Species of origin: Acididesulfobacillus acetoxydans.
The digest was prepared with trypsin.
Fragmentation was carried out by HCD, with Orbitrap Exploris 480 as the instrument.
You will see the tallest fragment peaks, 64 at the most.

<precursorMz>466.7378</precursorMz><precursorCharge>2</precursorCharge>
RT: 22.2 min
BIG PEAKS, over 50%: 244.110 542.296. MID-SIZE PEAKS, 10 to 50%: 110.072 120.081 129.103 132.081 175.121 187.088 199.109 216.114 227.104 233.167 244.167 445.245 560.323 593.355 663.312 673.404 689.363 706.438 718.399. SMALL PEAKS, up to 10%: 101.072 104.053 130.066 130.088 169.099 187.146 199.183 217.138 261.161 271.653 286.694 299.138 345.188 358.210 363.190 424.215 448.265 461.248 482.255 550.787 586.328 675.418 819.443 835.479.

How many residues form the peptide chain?
Number of residues: 8.

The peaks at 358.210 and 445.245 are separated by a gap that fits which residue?
Taking the difference yields 87.035, in agreement with serine (S), residue mass 87.032.

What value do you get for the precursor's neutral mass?
931.461 Da, i.e. (m/z − 1.00728) × 2.

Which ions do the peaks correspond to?
244.167 = y2 +PK; 358.210 = y3 +N; 445.245 = y4 +S; 542.296 = y5 +P; 271.653 = y5++; 689.363 = y6 +F; 345.188 = y6++; 244.110 = b2 +GW; 129.103 = y1-H2O; 130.088 = y1-NH3; 216.114 = a2; 299.138 = internal PSN; 120.081 = imm(F)

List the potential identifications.
GWFPSNPK, probability 99%

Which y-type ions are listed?
y2, y3, y4, y5 and y6.

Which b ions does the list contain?
b2.

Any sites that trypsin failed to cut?
It has none.

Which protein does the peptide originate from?
DUF4491 family protein (DEACI_2013, A0A8S0Y3N1), residues 85 to 92.